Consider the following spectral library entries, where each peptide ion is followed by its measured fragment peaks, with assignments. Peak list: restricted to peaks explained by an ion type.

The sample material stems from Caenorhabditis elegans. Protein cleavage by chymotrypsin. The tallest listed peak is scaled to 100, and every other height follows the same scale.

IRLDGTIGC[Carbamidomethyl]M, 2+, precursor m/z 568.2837
[
(150.058,33) = y1
(253.166,13) = b2-NH3
(292.078,16) = y2-H2O
(310.089,40) = y2
(498.304,37) = b4
(628.378,18) = a6
(638.363,36) = b6-H2O
(656.373,90) = b6
(741.462,83) = a7
(769.458,46) = b7
(798.484,24) = a8
(826.479,100) = b8
(958.514,40) = a9
(986.510,21) = b9
]
Est. probability: 0.99

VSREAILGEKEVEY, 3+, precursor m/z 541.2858
[
(136.076,34) = Imm-Y
(182.081,59) = y1
(240.135,12) = int EK-H2O
(258.147,7) = int EK
(293.114,15) = y2-H2O
(315.167,6) = int GEK
(357.214,5) = int KEV
(428.252,5) = int LGEK
(444.212,15) = int GEKE
(472.252,9) = b4
(486.257,6) = int EKEV
(515.293,16) = a5
(543.287,48) = b5
(741.463,11) = a7
(769.458,32) = b7
(826.480,14) = b8
(853.394,13) = y7
(927.527,13) = a9
(955.523,41) = b9
(1083.619,7) = b10
(1194.653,23) = b11-H2O
(1212.663,27) = b11
(1283.735,5) = a12
(1311.738,100) = b12
]
Est. probability: 0.99

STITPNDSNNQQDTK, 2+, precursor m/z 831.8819
[
(189.087,21) = b2
(212.102,9) = int PN
(215.139,35) = int TI
(248.161,14) = y2
(284.161,33) = b3-H2O
(327.130,12) = int PND
(385.205,10) = b4-H2O
(403.220,15) = b4
(630.778,29) = y11++
(733.347,18) = y6
(934.425,25) = y8
(1049.450,24) = y9
(1163.496,19) = y10
(1243.523,14) = y11-NH3
(1260.547,100) = y11
(1361.584,19) = y12
]
Est. probability: 0.99

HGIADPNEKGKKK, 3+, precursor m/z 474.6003
[
(129.102,49) = y1-H2O
(130.086,14) = y1-NH3
(143.118,15) = int GI-CO
(147.113,13) = y1
(171.113,13) = int GI
(186.124,7) = int KG
(195.087,44) = b2
(212.103,12) = int PN
(257.197,10) = y2-H2O
(275.208,5) = y2
(290.161,13) = b3-H2O
(308.172,20) = b3
(314.219,9) = int KGK
(341.144,9) = int PNE
(379.209,11) = b4
(442.315,11) = y4-H2O
(443.261,4) = int EKGK
(460.324,16) = y4
(469.240,6) = int PNEK
(476.225,9) = b5-H2O
(494.236,100) = b5
(588.419,13) = y5
(654.359,10) = int PNEKGK
(699.456,4) = y6-H2O
(705.334,6) = b7
(717.462,10) = y6
(814.478,6) = y7-NH3
(831.503,18) = y7
(910.549,9) = y8-H2O
(928.557,44) = y8
]
Est. probability: 0.99